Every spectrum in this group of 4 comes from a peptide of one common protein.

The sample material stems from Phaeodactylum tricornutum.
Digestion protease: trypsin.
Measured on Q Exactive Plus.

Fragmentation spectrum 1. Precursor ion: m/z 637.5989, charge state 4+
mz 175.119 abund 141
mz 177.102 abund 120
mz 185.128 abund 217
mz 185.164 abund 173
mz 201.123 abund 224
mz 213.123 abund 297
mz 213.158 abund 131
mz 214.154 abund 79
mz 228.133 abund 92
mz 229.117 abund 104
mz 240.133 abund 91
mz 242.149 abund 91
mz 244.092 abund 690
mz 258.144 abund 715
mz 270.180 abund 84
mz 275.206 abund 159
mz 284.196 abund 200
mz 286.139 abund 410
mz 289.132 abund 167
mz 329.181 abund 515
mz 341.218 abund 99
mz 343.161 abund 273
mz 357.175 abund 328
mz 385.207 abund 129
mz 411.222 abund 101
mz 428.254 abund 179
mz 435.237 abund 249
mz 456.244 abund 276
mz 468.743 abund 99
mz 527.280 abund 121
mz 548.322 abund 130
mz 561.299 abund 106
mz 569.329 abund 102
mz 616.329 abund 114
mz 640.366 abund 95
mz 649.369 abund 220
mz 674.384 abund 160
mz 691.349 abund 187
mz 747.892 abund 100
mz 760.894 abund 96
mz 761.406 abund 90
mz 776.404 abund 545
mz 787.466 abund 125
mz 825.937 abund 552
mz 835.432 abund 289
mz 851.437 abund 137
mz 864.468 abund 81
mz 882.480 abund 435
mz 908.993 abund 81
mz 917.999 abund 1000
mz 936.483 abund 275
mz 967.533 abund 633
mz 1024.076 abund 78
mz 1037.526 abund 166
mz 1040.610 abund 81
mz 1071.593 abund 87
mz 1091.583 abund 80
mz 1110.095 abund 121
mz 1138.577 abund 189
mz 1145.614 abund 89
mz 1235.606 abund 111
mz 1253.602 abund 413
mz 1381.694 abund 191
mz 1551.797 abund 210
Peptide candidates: {"SAVAGDIVALVGLKDTTTGETLC(cam)KK": "confident"}
Fragment assignments:
internal AL	185.13
internal IV-CO	185.16
internal DI-CO	201.12
internal IV	213.16
internal VAG	228.13
internal DI	229.12
b3-H2O	240.13
internal AVA	242.15
internal AGD	244.09
b3	258.14
internal LVG	270.18
y2	275.21
internal IVA	284.20
internal GDI	286.14
internal C(cam)K	289.13
b4	329.18
internal ALVG	341.22
internal VAGD	343.16
internal AGDI	357.18
internal GDIV	385.21
y3	435.24
y8^2	468.74
y4	548.32
y5	649.37
y12^2	691.35
y13^2	747.89
y14^2	776.40
y15^2	825.94
y7	835.43
y16^2	882.48
y17-H2O^2	908.99
y17^2	918.00
y8	936.48
y18^2	967.53
y19^2	1024.08
y9	1037.53
y21^2	1110.10
y10	1138.58
y22^2	1145.61
y11	1253.60
y12	1381.69
y14	1551.80

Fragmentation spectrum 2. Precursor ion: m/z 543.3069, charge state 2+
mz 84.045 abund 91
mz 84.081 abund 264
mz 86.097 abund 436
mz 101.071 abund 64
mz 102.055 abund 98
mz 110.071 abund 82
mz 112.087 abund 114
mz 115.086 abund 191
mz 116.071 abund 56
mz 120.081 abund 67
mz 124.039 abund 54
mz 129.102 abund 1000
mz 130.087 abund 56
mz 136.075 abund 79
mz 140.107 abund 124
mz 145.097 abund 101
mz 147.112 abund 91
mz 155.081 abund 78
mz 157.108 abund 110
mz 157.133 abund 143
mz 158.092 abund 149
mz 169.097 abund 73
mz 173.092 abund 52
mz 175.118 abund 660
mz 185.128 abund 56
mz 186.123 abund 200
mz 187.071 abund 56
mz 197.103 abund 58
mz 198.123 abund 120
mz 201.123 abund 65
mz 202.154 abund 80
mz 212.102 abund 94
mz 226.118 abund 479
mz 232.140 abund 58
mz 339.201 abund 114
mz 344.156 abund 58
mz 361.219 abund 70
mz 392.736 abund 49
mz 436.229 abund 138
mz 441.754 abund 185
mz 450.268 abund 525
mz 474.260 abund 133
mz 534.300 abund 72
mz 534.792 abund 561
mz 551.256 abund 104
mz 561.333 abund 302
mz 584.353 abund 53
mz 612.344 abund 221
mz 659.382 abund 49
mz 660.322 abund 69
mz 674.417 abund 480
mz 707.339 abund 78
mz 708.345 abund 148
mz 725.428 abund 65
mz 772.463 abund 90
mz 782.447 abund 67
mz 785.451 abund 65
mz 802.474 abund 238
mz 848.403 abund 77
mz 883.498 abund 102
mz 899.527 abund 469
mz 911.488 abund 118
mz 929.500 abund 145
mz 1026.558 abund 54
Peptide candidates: {"RGLVGELGER": "confident"}
Fragment assignments:
immonium E-H2O	84.05
immonium L/I	86.10
immonium E	102.06
immonium R-NH3	112.09
y1-H2O	157.11
y1-NH3	158.09
y1	175.12
b2-NH3	197.10
y3-NH3	344.16
y4	474.26
parent-H2O^2	534.30
parent-NH3^2	534.79
b6	612.34
y6	660.32
b7	725.43
b8	782.45
a9	883.50
b9	911.49
y9	929.50

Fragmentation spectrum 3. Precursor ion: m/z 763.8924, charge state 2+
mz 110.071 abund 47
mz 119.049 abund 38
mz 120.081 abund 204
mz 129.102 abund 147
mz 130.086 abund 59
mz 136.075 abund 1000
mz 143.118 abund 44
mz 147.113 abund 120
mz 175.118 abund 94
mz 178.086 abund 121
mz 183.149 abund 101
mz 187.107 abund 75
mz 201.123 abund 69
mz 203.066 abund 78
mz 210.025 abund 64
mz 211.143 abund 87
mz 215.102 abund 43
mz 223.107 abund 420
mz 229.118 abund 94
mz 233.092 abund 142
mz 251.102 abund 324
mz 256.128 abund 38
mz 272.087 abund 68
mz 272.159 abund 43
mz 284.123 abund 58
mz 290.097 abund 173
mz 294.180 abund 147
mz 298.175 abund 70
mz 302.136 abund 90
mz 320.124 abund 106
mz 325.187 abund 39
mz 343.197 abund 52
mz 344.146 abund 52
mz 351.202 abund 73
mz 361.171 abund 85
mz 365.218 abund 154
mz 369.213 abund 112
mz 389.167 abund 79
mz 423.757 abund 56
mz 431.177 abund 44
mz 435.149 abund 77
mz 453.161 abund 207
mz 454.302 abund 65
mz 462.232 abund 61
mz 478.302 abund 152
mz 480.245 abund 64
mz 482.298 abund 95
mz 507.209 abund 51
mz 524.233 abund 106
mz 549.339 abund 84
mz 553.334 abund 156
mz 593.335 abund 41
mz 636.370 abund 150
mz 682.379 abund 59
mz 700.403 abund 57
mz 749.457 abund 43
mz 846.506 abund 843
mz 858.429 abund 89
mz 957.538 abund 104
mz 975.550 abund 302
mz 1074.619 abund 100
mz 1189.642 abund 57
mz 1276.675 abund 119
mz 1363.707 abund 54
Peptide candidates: {"YSSDVEPLSALAFK": "confident"}
Fragment assignments:
immonium F	120.08
y1-H2O	129.10
y1-NH3	130.09
immonium Y	136.08
y1	147.11
internal PL-CO	183.15
internal DV-CO	187.11
internal LS	201.12
internal SD	203.07
internal PL	211.14
internal DV	215.10
a2	223.11
internal VE	229.12
b2-H2O	233.09
b2	251.10
internal SSD-H2O	272.09
internal LSA	272.16
internal SDV-H2O	284.12
internal SSD	290.10
y2	294.18
internal PLS	298.18
internal SDV	302.14
b3-H2O	320.12
internal SALA	343.20
internal DVE	344.15
y3	365.22
internal PLSA	369.21
internal SSDV	389.17
y8^2	423.76
internal SDVE	431.18
b4-H2O	435.15
b4	453.16
y4	478.30
internal PLSAL	482.30
y5	549.34
internal PLSALA	553.33
y6	636.37
y7	749.46
y8	846.51
y9-H2O	957.54
y9	975.55
y10	1074.62
y11	1189.64
y12	1276.68
y13	1363.71

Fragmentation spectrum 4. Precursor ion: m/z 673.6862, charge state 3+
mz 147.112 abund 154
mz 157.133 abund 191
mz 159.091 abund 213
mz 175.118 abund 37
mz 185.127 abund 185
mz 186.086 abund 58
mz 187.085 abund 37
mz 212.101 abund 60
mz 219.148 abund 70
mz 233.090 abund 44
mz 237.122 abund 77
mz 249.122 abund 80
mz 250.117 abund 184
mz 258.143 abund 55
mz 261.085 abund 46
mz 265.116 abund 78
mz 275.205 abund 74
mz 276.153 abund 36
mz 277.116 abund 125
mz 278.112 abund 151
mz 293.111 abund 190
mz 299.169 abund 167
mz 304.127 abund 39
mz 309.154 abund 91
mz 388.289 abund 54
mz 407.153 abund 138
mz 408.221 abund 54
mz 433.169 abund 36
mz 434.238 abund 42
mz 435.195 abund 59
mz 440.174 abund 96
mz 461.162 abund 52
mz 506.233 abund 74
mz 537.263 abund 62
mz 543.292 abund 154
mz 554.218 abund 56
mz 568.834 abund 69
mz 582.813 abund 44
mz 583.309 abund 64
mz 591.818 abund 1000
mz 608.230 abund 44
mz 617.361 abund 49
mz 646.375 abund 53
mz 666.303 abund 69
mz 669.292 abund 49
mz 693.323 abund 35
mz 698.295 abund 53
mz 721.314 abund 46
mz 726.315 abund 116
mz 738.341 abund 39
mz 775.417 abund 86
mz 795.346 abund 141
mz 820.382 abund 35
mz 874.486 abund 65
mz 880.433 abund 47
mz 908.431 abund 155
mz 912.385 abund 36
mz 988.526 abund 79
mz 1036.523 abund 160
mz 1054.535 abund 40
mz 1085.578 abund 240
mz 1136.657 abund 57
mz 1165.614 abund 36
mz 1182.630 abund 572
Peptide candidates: {"LANYEFVPPNVEEELKK": "confident"}
Fragment assignments:
y1	147.11
a2	157.13
b2	185.13
internal AN	186.09
internal PN	212.10
internal EF-CO	249.12
internal NY-CO	250.12
internal YE-CO	265.12
y2	275.21
internal EF	277.12
internal NY	278.11
internal YE	293.11
b3	299.17
internal PPN	309.15
y3	388.29
internal NYE	407.15
internal VPPN	408.22
internal PPNVE	537.26
y9^2	543.29
internal NYEF	554.22
y10-H2O^2	582.81
y10-NH3^2	583.31
y10^2	591.82
y5	646.38
internal PPNVEE	666.30
internal PNVEEE	698.30
b6-NH3	721.31
b6	738.34
y6	775.42
b7-NH3	820.38
y7	874.49
y8	988.53
y9	1085.58
y10	1182.63

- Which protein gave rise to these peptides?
  Elongation factor G, mitochondrial (PHATRDRAFT_11189, B7FVU7).

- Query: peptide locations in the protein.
  YSSDVEPLSALAFK (330-343), SAVAGDIVALVGLKDTTTGETLCKK (396-420), RGLVGELGER (660-669), LANYEFVPPNVEEELKK (705-721).

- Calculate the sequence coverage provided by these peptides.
  66 of 729 residues; coverage 9%.